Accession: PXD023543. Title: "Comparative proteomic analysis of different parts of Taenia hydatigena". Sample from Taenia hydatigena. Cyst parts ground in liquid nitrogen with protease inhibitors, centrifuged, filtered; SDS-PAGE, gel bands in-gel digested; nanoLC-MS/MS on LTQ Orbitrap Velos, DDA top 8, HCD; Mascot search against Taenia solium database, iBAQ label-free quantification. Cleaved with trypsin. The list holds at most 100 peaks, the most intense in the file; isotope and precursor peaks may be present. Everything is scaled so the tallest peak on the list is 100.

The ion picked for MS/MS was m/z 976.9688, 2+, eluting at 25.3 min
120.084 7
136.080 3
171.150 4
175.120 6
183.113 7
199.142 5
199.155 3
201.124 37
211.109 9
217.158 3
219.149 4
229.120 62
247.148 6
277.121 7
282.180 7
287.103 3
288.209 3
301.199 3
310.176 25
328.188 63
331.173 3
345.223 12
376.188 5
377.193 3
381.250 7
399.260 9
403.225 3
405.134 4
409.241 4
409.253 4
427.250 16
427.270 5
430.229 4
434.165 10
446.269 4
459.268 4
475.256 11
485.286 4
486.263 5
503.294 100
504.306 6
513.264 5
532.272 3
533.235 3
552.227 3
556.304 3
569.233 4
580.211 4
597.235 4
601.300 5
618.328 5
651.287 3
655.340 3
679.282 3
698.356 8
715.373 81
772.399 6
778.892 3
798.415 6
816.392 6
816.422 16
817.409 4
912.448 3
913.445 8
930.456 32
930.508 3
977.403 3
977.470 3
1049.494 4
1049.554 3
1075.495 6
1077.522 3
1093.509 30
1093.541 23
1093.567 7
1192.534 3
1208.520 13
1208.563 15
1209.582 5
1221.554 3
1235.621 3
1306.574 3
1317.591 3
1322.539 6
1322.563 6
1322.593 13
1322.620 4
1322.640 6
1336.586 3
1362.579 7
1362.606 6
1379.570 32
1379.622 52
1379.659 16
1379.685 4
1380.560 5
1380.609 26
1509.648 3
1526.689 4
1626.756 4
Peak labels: y(1)+ +R = 175.120, y(3)+ +GI = 345.223, y(4)+ +T = 446.269, y(5)+ +G = 503.294, y(6)+ +D = 618.328, y(7)+ +P = 715.373, y(8)+ +T = 816.422, y(9)+ +N = 930.456, y(10)+ +Y = 1093.541, y(11)+ +D = 1208.563, y(12)+ +N = 1322.593, y(13)+ +G = 1379.622, y(14)+ +F = 1526.689, y(17)++ +VVV = 912.448, b(2)+ +EV = 229.120, b(3)+ +V = 328.188, b(4)+ +V = 427.250, y(5)-H2O+ = 485.286, y(5)-NH3+ = 486.263, y(6)-NH3+ = 601.300, y(7)-NH3+ = 698.356, y(8)-H2O+ = 798.415, y(9)-NH3+ = 913.445, y(13)-NH3+ = 1362.579, y(14)-NH3+ = 1509.648, b(2)-H2O+ = 211.109, b(3)-H2O+ = 310.176, b(4)-H2O+ = 409.241, b(5)-H2O+ = 556.304, b(11)-NH3+ = 1221.554, b(12)-H2O+ = 1317.591, a(2)+ = 201.124, a(4)+ = 399.260, internal-FGND = 434.165, immonium F = 120.084
Candidate: EVVVFGNDYNTPDGTGIR (confident)
PTMs: none
Chemical formula: C85H129N23O30
Theoretical neutral mass: 1951.9276 Da
Cleavages seen: 16 of 17
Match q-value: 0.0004
Observed mass: 1951.923 Da
Stretches of unproven order: G16-I17